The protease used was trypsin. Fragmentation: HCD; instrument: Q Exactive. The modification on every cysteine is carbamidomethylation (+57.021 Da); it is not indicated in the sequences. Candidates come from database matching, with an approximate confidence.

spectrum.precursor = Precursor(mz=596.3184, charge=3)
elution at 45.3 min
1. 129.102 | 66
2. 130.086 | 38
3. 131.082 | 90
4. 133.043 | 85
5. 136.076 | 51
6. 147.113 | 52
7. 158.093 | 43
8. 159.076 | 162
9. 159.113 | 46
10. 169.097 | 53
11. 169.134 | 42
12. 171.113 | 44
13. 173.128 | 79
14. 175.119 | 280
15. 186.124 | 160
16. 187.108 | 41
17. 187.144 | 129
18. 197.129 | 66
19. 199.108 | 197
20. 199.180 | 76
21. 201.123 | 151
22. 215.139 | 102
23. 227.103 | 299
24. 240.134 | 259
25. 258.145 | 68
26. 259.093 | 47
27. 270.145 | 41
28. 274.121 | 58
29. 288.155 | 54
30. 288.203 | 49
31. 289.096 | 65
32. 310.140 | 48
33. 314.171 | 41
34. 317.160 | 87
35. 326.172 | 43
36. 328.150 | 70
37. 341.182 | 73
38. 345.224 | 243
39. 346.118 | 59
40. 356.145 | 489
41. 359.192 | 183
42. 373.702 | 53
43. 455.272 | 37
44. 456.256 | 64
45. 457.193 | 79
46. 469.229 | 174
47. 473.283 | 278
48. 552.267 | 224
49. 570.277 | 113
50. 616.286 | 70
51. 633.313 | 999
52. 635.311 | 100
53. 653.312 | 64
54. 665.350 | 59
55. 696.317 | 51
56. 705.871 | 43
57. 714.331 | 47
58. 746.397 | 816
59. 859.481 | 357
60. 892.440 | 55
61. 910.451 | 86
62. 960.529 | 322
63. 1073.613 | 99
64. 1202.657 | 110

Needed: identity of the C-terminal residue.
That is arginine (R).

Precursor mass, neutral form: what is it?
(m/z − 1.00728) × 3 = 1785.933 Da.

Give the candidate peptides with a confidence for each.
ASVTPEELTLLCQGIR
Match probability: 99%

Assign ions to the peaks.
a2	131.082
immonium C(cam)	133.043
y1-NH3	158.093
b2	159.076
internal-SV-CO	159.113
internal-SV-H2O	169.097
internal-GI	171.113
internal-VT-CO	173.128
y1	175.119
internal-SV	187.108
internal-LT-CO	187.144
internal-LT-H2O	197.129
internal-TP	199.108
internal-VT	201.123
internal-LT	215.139
internal-PE	227.103
b3-H2O	240.134
b3	258.145
internal-EE	259.093
internal-SVT-H2O	270.145
internal-LC	274.121
internal-SVT	288.155
y2	288.203
internal-CQ	289.096
internal-TPE-H2O	310.140
y5 2+	317.160
internal-TPE	328.150
b4-H2O	341.182
y3	345.224
internal-CQG	346.118
internal-PEE	356.145
b4	359.192
y6 2+	373.702
y4-H2O	455.272
y4-NH3	456.256
internal-TPEE	457.193
internal-PEEL	469.229
y4	473.283
internal-PEELT	570.277
y5-NH3	616.286
y5	633.313
b7-H2O	696.317
y12-H2O 2+	705.871
b7	714.331
y6	746.397
y7	859.481
b9-H2O	910.451
y8	960.529
y9	1073.613
y10	1202.657

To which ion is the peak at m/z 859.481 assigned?
Identity of m/z 859.481: y7 - the last 7 residues (LLCQGIR), charge 1+.

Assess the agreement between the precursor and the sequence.
Since the calculated m/z is 596.3171, the error works out to +2.2 ppm.

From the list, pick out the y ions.
y1, y2, y3, y4, y5, y6, y7, y8, y9 and y10.

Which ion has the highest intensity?
It is y5 at m/z 633.313: the last 5 residues (CQGIR), charge 1+.